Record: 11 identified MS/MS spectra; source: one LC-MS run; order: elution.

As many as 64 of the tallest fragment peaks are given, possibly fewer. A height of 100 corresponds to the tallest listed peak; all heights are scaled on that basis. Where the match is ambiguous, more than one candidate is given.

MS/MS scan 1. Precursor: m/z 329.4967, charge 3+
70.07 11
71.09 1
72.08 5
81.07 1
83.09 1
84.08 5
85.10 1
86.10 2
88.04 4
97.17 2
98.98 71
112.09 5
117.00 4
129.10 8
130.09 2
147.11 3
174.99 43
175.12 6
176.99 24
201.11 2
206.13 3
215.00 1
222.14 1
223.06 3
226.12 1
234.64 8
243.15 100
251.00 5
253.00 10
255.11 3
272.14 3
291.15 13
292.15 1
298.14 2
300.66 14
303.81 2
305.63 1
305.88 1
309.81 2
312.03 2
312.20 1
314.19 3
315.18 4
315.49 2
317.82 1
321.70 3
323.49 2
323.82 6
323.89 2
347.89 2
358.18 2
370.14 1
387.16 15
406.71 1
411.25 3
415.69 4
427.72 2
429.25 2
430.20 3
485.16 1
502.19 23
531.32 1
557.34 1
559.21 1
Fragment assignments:
  175.12 y1
  243.15 y4(2+)
  300.66 y5(2+)
  358.18 y6(2+)
  291.15 y7(3+)
  272.14 b2
  387.16 b3
  502.19 b4
  559.21 b5
  314.19 y2-17
  411.25 y3-17
  206.13 y3-17(2+)
  234.64 y4-17(2+)
  292.15 y5-17(2+)
  427.72 y7-17(2+)
  255.11 b2-17
  370.14 b3-17
  485.16 b4-17
  88.04 a1
  323.49 prec-18(3+)
  323.82 prec-17(3+)
  70.07 immonium P
  112.09 immonium R-17
Candidate: DRDDGPRR, very strong
Modified residues: none; Formula: C37H63N17O15; Precursor error: -0.7 ppm; Order not shown by the fragments: P6-R7

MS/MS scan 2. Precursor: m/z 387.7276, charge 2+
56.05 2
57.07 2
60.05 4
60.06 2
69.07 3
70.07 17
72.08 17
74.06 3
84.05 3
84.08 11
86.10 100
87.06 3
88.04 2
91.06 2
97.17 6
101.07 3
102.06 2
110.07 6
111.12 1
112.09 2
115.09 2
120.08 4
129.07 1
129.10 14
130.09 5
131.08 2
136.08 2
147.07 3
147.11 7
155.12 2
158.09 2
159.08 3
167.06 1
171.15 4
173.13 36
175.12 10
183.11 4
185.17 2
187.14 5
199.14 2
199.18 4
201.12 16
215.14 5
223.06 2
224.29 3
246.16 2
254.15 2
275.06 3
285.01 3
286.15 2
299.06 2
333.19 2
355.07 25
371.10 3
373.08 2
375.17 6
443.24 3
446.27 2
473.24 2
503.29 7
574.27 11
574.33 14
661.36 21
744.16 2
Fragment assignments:
  175.12 y1
  246.16 y2
  333.19 y3
  446.27 y4
  503.29 y5
  574.33 y6
  661.36 y7
  201.12 b2
  158.09 y1-17
  183.11 b2-18
  254.15 b3-18
  173.13 a2
  101.07 internal AG-28
  129.07 internal AG
  131.08 internal SA-28
  159.08 internal SA
  60.05 immonium S
  86.10 immonium L/I
  112.09 immonium R-17
Candidate: ISAGLSAR, very strong
Modified residues: none; Formula: C32H59N11O11; Precursor error: +1.4 ppm; Order not shown by the fragments: none

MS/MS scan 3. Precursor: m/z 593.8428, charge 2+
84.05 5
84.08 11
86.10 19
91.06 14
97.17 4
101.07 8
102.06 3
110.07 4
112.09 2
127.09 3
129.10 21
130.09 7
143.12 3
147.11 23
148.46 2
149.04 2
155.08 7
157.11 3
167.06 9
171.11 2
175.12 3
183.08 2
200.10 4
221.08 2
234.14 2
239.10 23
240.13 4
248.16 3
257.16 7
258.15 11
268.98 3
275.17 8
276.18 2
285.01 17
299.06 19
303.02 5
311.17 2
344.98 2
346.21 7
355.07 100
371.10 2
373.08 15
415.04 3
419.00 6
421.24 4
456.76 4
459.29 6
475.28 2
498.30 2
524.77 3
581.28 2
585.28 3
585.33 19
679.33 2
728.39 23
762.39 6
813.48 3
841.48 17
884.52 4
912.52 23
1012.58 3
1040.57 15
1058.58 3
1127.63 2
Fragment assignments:
  147.11 y1
  275.17 y2
  346.21 y3
  459.29 y4
  498.30 b4
  728.39 b6
  841.48 b7
  421.24 b7(2+)
  912.52 b8
  456.76 b8(2+)
  1040.57 b9
  129.10 y1-18
  130.09 y1-17
  257.16 y2-18
  258.15 y2-17
  813.48 a7
  884.52 a8
  1012.58 a9
  585.33 prec-17(2+)
  84.05 immonium E-18
  84.08 immonium K-17
  86.10 immonium L/I
  101.07 immonium Q
  102.06 immonium E
  112.09 immonium R-17
Candidate: RVLETEIAQK, very strong
Modified residues: none; Formula: C51H91N15O17; Precursor error: -0.6 ppm; Order not shown by the fragments: R1-E4, T5-E6

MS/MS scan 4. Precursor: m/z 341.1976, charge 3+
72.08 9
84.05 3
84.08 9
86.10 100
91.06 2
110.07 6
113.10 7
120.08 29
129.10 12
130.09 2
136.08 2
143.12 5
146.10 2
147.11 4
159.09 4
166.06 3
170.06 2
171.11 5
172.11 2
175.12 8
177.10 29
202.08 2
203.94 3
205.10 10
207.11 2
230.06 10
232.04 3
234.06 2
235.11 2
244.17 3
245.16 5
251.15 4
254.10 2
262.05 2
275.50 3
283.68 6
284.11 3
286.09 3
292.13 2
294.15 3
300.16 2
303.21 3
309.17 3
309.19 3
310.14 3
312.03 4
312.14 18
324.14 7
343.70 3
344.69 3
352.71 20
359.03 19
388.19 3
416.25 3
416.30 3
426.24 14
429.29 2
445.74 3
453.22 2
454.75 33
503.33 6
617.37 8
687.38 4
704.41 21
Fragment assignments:
  175.12 y1
  303.21 y2
  416.30 y3
  503.33 y4
  617.37 y5
  309.19 y5(2+)
  704.41 y6
  352.71 y6(2+)
  426.24 y7(2+)
  454.75 y8(2+)
  171.11 b2
  687.38 y6-17
  343.70 y6-18(2+)
  445.74 y8-18(2+)
  143.12 a2
  177.10 internal GF-28
  202.08 internal SN
  205.10 internal GF
  207.11 internal FS-28
  235.11 internal FS
  292.13 internal GFS
  84.08 immonium K-17
  86.10 immonium L/I
  120.08 immonium F
Candidate: LGFSNSLKR, very strong
Modified residues: none; Formula: C45H76N14O13; Precursor error: -0.6 ppm; Order not shown by the fragments: none

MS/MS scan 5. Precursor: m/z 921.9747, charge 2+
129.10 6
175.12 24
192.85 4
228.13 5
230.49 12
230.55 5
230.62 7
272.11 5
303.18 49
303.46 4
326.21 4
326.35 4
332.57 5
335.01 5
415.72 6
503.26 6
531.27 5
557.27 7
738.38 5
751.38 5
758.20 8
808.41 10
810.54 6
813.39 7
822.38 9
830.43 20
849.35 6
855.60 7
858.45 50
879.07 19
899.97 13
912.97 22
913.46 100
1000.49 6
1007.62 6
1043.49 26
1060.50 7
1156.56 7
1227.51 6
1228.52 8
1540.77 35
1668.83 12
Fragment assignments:
  175.12 y1
  303.18 y2
  503.26 y4
  830.43 y7
  1060.50 y9
  808.41 y14(2+)
  228.13 b2
  557.27 b5
  1540.77 b14
  1668.83 b15
  813.39 y7-17
  1043.49 y9-17
  1156.56 y10-17
  912.97 prec-18(2+)
  913.46 prec-17(2+)
Candidate: LNSNQLITEGNRAEQR, strong
Modified residues: none; Formula: C74H127N27O28; Precursor error: +0.2 ppm; Order not shown by the fragments: L1-N2, S3-Q5, T8-E9, G10-R12, A13-E14

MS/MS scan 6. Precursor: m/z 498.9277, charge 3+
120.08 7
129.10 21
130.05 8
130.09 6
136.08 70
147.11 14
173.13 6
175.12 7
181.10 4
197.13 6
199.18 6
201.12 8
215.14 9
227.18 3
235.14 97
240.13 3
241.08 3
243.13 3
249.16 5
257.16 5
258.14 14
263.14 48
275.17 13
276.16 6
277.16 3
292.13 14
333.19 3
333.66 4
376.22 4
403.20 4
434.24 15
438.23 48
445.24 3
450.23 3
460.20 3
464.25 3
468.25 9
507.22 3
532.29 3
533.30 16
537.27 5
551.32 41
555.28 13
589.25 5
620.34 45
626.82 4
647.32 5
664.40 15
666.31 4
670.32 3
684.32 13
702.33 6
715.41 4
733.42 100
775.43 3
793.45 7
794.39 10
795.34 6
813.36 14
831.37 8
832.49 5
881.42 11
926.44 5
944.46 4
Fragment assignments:
  147.11 y1
  275.17 y2
  438.23 y3
  551.32 y4
  276.16 y4(2+)
  664.40 y5
  793.45 y6
  626.82 y10(2+)
  243.13 b2
  702.33 b6
  831.37 b7
  944.46 b8
  129.10 y1-18
  130.09 y1-17
  257.16 y2-18
  258.14 y2-17
  775.43 y6-18
  468.25 b4-18
  555.28 b5-18
  684.32 b6-18
  813.36 b7-18
  926.44 b8-18
  215.14 a2
  460.20 internal KDSE
  136.08 immonium Y
Candidate: ELKDSEELIYQK, very strong
Modified residues: none; Formula: C66H107N15O24; Precursor error: -0.0 ppm; Order not shown by the fragments: E1-L2, K3-E6
Probably mixed in: YVLSVTASR, charge 2, m/z 498.28; its peaks: y1 175.12, b2 263.14, y3 333.19, b3 376.22, y4 434.24, y5 533.30, y6 620.34, y7 733.42, y8 832.49

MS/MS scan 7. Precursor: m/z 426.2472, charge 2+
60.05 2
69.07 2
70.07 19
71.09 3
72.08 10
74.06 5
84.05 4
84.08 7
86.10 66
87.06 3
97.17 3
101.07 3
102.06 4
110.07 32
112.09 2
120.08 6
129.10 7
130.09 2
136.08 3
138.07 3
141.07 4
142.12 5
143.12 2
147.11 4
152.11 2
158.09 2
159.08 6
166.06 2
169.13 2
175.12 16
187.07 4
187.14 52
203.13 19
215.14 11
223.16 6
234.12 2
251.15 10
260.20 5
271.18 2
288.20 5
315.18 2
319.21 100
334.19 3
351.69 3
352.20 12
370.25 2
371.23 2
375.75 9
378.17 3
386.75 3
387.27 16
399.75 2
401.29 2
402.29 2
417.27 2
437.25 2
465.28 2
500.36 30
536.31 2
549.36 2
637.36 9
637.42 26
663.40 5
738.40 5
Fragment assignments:
  147.11 y1
  260.20 y2
  536.31 y4
  637.36 y5
  738.40 y6
  215.14 b2
  129.10 y1-18
  130.09 y1-17
  371.23 y3-18
  187.14 a2
  378.17 internal TFE
  74.06 immonium T
  84.05 immonium E-18
  84.08 immonium K-17
  86.10 immonium L/I
  102.06 immonium E
  120.08 immonium F
Candidate: LTTFELK, strong
Modified residues: none; Formula: C40H66N8O12; Precursor error: -0.2 ppm; Order not shown by the fragments: F4-E5

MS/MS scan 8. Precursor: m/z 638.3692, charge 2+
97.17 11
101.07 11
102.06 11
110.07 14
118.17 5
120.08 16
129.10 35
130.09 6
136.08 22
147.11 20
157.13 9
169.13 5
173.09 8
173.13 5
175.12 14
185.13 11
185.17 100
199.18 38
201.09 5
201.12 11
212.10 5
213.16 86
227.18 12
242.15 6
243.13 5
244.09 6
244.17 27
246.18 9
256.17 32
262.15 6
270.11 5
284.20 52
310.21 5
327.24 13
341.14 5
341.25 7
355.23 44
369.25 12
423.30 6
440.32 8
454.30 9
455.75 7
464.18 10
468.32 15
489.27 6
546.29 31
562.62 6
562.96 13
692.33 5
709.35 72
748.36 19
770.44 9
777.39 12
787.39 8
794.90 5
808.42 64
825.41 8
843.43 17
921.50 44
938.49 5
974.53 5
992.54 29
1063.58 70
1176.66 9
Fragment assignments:
  147.11 y1
  246.18 y2
  489.27 y4
  546.29 y5
  709.35 y6
  808.42 y7
  921.50 y8
  992.54 y9
  1063.58 y10
  1176.66 y11
  213.16 b2
  284.20 b3
  355.23 b4
  468.32 b5
  129.10 y1-18
  130.09 y1-17
  692.33 y6-17
  974.53 y9-18
  185.17 a2
  327.24 a4
  440.32 a5
  157.13 internal LA-28
  185.13 internal LA
  244.09 internal NE
  256.17 internal LAA
  369.25 internal LAAL
  464.18 internal YGNE
  102.06 immonium E
  136.08 immonium Y
Candidate: VLAALVYGNEVK, very strong
Modified residues: none; Formula: C59H98N14O17; Precursor error: +0.3 ppm; Order not shown by the fragments: N9-E10

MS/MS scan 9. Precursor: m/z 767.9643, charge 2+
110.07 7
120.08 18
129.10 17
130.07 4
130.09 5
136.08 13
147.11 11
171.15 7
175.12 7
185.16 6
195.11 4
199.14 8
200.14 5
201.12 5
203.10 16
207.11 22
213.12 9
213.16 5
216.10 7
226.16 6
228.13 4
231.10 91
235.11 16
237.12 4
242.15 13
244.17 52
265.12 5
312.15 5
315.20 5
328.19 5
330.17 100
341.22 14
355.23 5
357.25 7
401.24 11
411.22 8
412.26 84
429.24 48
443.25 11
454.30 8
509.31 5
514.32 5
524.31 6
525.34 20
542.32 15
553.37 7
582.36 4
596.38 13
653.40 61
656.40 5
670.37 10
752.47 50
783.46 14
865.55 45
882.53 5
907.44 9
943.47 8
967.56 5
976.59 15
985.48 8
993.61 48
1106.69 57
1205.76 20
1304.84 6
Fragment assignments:
  147.11 y1
  244.17 y2
  315.20 y3
  412.26 y4
  525.34 y5
  596.38 y6
  653.40 y7
  752.47 y8
  865.55 y9
  993.61 y10
  1106.69 y11
  1205.76 y12
  1304.84 y13
  231.10 b2
  330.17 b3
  429.24 b4
  542.32 b5
  670.37 b6
  783.46 b7
  882.53 b8
  129.10 y1-18
  130.09 y1-17
  226.16 y2-18
  976.59 y10-17
  312.15 b3-18
  411.22 b4-18
  524.31 b5-18
  203.10 a2
  401.24 a4
  514.32 a5
  171.15 internal VV-28
  185.16 internal VI-28
  199.14 internal VV
  213.16 internal VI
  228.13 internal VGA
  242.15 internal IQ
  328.19 internal EVV
  341.22 internal VIQ
  355.23 internal IQL
  454.30 internal VIQL
Candidate: TEVVIQLVGALPAPK, very strong
Modified residues: none; Formula: C71H123N17O20; Precursor error: +0.7 ppm; Order not shown by the fragments: T1-E2

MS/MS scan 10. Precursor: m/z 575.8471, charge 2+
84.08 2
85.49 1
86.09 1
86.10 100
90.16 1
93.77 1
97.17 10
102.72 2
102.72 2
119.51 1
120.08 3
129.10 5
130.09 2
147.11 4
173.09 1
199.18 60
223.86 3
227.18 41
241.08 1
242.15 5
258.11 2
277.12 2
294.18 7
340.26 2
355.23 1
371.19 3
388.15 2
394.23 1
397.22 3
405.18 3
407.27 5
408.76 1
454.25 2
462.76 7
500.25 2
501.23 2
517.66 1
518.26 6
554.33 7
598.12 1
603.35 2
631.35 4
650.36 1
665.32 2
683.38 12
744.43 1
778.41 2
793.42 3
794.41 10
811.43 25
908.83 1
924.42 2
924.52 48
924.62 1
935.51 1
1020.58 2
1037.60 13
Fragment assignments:
  147.11 y1
  294.18 y2
  407.27 y3
  554.33 y4
  683.38 y5
  811.43 y6
  924.52 y7
  462.76 y7(2+)
  1037.60 y8
  227.18 b2
  340.26 b3
  744.43 b6
  129.10 y1-18
  130.09 y1-17
  793.42 y6-18
  794.41 y6-17
  397.22 y6-18(2+)
  454.25 y7-17(2+)
  1020.58 y8-17
  199.18 a2
  242.15 internal IQ
  258.11 internal QE
  277.12 internal EF
  355.23 internal LIQ
  371.19 internal IQE
  405.18 internal QEF
  518.26 internal IQEF
  84.08 immonium K-17
  86.10 immonium L/I
  120.08 immonium F
Candidate: ILIQEFLFK, very strong
Modified residues: none; Formula: C58H91N11O13; Precursor error: -0.1 ppm; Order not shown by the fragments: none

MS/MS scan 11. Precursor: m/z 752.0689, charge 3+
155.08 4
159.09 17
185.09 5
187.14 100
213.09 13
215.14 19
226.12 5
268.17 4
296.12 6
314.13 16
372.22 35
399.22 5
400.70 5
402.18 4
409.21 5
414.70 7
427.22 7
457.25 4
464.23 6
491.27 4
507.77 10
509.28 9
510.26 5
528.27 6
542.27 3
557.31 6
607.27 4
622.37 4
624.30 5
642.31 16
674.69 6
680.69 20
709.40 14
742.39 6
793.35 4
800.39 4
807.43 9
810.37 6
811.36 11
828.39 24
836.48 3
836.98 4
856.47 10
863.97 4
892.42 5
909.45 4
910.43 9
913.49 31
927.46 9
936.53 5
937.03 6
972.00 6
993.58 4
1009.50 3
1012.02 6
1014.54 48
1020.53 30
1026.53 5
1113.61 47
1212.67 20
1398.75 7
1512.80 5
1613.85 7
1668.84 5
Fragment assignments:
  372.22 y3
  509.28 y4
  622.37 y5
  709.40 y6
  856.47 y7
  913.49 y8
  457.25 y8(2+)
  1014.54 y9
  507.77 y9(2+)
  1113.61 y10
  557.31 y10(2+)
  1212.67 y11
  1512.80 y13
  1613.85 y14
  807.43 y14(2+)
  863.97 y15(2+)
  972.00 y17(2+)
  1020.53 y18(2+)
  680.69 y18(3+)
  215.14 b2
  427.22 b4
  528.27 b5
  491.27 y4-18
  1012.02 y18-17(2+)
  409.21 b4-18
  510.26 b5-18
  187.14 a2
  399.22 a4
  185.09 internal PD-28
  213.09 internal PD
  226.12 internal PQ
  296.12 internal PDT-18
  314.13 internal PDT
  402.18 internal TNW
  642.31 internal PDTITN
  159.09 immonium W
Candidate: TIPDTITNWVVTGFSLHPQK, very strong
Modified residues: none; Formula: C104H160N26O30; Precursor error: +2.4 ppm; Order not shown by the fragments: T1-I2, N8-W9, P18-K20

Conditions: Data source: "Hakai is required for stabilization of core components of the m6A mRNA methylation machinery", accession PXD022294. Taxonomy: Drosophila melanogaster. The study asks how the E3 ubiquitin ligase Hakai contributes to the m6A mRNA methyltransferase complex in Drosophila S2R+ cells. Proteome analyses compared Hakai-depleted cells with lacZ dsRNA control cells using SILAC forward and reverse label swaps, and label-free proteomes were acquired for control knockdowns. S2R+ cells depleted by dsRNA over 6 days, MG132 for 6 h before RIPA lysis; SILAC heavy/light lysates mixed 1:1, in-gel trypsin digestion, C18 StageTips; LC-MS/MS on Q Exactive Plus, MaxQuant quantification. Sample details: strain: S2R+; material: cells; genotype: control knockdown (lacZ dsRNA). Cleaved with trypsin. MS instrument: Q Exactive Plus | fragmentation: HCD.